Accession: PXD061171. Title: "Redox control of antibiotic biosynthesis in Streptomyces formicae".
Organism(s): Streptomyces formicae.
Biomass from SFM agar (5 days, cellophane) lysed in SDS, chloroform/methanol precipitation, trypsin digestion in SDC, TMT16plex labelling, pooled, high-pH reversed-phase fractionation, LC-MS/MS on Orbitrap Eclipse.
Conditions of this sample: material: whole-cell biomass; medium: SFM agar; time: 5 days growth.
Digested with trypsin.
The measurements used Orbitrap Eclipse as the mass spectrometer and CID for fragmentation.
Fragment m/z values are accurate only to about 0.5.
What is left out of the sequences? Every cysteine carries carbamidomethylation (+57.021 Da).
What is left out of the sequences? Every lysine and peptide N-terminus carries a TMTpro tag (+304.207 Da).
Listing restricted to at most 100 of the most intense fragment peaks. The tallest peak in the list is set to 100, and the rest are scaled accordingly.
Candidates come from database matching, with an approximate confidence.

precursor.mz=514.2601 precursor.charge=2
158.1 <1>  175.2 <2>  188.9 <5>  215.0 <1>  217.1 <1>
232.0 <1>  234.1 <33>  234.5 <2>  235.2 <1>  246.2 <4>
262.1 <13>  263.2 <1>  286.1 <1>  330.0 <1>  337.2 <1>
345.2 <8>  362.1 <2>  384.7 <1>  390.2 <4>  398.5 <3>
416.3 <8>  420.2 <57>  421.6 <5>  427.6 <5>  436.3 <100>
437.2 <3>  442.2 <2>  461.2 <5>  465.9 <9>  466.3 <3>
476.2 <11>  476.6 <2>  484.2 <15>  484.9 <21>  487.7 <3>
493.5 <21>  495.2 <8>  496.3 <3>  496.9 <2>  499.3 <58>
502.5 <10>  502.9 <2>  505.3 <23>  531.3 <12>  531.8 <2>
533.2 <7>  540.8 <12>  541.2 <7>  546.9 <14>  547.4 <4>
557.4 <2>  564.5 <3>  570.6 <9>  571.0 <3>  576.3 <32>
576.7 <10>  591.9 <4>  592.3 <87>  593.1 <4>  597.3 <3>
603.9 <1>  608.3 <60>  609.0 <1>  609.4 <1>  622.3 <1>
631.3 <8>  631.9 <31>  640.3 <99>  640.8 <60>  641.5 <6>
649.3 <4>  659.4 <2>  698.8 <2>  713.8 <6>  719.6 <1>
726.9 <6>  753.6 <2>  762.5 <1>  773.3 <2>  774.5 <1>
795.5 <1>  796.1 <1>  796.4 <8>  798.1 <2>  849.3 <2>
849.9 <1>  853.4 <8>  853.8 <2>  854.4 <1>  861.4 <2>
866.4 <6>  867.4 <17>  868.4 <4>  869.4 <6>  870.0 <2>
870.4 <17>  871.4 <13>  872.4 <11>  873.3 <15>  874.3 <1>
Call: DGN(deam)GFGR, probability 95%
PTMs: deamidation on N3
Calculated mass: 1026.5055 Da
Precursor error: +0.1 ppm
Intensity explained: 33%
Bonds covered: 5 of 6
Residues the ladder does not order: G2-N3
Marked peaks: 420.2 b1 | 436.3 y4 | 437.2 y4 isotope | 505.3 parent-H2O^2 | 592.3 b3 | 593.1 b3 isotope | 608.3 y6 | 631.3 b4-H2O | 649.3 b4 | 796.4 b5 | 853.4 b6